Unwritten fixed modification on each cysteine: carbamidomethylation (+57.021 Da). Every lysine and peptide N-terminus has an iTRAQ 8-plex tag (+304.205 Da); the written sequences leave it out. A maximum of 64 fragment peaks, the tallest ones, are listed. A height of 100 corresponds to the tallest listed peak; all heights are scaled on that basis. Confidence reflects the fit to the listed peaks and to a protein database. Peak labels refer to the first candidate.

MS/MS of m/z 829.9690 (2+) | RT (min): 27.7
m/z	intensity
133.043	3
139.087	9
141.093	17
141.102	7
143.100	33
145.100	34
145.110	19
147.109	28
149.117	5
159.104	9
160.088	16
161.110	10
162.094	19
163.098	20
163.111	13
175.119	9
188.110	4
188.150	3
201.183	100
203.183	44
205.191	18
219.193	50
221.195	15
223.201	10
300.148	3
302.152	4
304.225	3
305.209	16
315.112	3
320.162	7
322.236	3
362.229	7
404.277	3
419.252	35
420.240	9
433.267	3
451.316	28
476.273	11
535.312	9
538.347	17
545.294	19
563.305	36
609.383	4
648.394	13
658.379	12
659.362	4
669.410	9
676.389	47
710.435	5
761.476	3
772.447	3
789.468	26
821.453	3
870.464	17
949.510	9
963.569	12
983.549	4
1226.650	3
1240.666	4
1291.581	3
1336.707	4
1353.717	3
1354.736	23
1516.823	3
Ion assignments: 451.316 is y1 +K, 538.347 is y2 +S, 609.383 is y3 +A, 710.435 is y4 +T, 870.464 is y5 +C, 983.549 is y6 +I, 1240.666 is y9 +GSL, 419.252 is b1 +N, 476.273 is b2 +G, 563.305 is b3 +S, 676.389 is b4 +L, 789.468 is b5 +I, 949.510 is b6 +C, 545.294 is b3-H2O, 658.379 is b4-H2O, 659.362 is b4-NH3, 772.447 is b5-NH3, 535.312 is a3, 648.394 is a4, 761.476 is a5, 821.453 is p-NH3(2+), 133.043 is imm. C(cam), 305.209 is whole tag
Call: NGSLICTASK [99%]
PTMs: only the fixed ones; Molecular formula: C56[13C]14H123N19[15N]2O22S; Calculated monoisotopic mass: 1657.9283 Da; Matched intensity: 36%; Bond coverage: 9 of 9; Stretches of unproven order: none

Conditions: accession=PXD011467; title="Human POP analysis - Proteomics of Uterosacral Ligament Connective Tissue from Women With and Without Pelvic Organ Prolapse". Species of origin: Homo sapiens. Protease for the digest: trypsin. Instrument = Q Exactive.